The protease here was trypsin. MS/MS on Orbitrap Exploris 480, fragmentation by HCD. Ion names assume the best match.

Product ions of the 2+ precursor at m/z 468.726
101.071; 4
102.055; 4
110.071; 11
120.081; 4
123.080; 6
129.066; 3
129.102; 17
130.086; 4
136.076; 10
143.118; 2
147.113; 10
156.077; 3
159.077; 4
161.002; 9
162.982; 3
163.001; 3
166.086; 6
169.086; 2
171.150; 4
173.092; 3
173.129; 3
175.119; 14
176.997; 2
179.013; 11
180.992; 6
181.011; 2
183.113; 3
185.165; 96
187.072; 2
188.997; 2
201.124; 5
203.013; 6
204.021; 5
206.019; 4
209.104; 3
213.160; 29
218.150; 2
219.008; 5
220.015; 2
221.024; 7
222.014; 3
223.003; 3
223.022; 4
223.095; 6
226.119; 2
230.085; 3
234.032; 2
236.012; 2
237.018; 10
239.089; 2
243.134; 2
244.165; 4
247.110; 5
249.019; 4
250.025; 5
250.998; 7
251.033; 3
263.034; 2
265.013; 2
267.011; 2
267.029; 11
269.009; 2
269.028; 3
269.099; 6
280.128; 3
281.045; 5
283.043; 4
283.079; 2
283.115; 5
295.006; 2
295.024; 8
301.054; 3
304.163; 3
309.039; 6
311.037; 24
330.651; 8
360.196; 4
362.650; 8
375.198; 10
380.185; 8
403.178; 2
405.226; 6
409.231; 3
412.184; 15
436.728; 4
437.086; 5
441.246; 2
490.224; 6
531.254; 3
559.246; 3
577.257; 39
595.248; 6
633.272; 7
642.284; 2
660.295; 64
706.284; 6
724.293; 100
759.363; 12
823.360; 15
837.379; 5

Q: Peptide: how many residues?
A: Residues: 8.

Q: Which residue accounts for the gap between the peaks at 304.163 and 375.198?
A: The spacing comes out at 71.035. That corresponds to alanine (A), residue mass 71.037.

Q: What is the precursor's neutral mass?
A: (m/z − 1.00728) × 2 = 935.437 Da.

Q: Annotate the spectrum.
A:
175.12: y1+ +R
304.16: y2+ +E
375.20: y3+ +A
490.22: y4+ +D
577.26: y5+ +S
724.29: y6+ +M[Oxidation]
362.65: y6++
823.36: y7+ +V
412.18: y7++
213.16: b2+ +IV
360.20: b3+ +M[Oxidation]
559.25: y5-H2O+
280.13: y5-H2O++
660.30: y6-CH4SO+
706.28: y6-H2O+
330.65: y6-CH4SO++
759.36: y7-CH4SO+
380.19: y7-CH4SO++
403.18: y7-H2O++
185.17: a2+
436.73: parent-CH4SO++
159.08: DA-CO internal
187.07: DA internal
247.11: VM[Oxidation] internal
102.06: immonium E

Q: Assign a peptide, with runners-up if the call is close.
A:
- IVM[Oxidation]SDAER (almost certain, 99%)

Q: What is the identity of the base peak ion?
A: For m/z 724.293, the assignment is y6+: the last 6 residues (MSDAER), charge 1+.

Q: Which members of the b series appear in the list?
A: b2 and b3.